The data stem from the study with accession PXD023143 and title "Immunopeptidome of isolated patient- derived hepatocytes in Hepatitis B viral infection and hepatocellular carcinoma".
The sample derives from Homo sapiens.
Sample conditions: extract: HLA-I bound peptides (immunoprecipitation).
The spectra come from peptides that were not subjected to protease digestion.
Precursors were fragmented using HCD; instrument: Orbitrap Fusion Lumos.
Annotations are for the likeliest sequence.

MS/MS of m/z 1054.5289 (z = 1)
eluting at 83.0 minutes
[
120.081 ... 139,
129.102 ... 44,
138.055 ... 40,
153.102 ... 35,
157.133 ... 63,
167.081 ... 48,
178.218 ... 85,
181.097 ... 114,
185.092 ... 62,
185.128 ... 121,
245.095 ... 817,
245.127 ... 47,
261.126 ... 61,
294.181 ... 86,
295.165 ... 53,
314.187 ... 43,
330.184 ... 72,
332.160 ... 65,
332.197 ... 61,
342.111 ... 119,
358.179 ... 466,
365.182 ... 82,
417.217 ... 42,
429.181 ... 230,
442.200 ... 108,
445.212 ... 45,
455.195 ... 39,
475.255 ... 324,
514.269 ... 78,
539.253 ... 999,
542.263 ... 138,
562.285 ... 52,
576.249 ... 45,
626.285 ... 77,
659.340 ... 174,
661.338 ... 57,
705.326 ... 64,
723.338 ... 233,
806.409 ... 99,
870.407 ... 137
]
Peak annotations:
m/z 295.165: y2
m/z 442.200: y3
m/z 539.253: y4
m/z 626.285: y5
m/z 723.338: y6
m/z 870.407: y7
m/z 185.128: b2
m/z 332.197: b3
m/z 475.255: y4-CH4SO
m/z 562.285: y5-CH4SO
m/z 659.340: y6-CH4SO
m/z 705.326: y6-H2O
m/z 806.409: y7-CH4SO
m/z 157.133: a2
m/z 332.160: internal FPS
m/z 358.179: internal PM(ox)L
m/z 429.181: internal PSPM(ox)
m/z 445.212: internal SPM(ox)L
m/z 542.263: internal PSPM(ox)L
m/z 120.081: imm F
Suggested sequence: AIFPSPM(ox)LY (very high)
Modified residues: oxidation on M7
Elemental formula: C51H75N9O13S
Calculated mass: 1053.5205 Da
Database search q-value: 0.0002
Source protein: Bifunctional 3'-phosphoadenosine 5'-phosphosulfate synthase 2 (PAPSS2, O95340)
Measured neutral mass: 1053.522 Da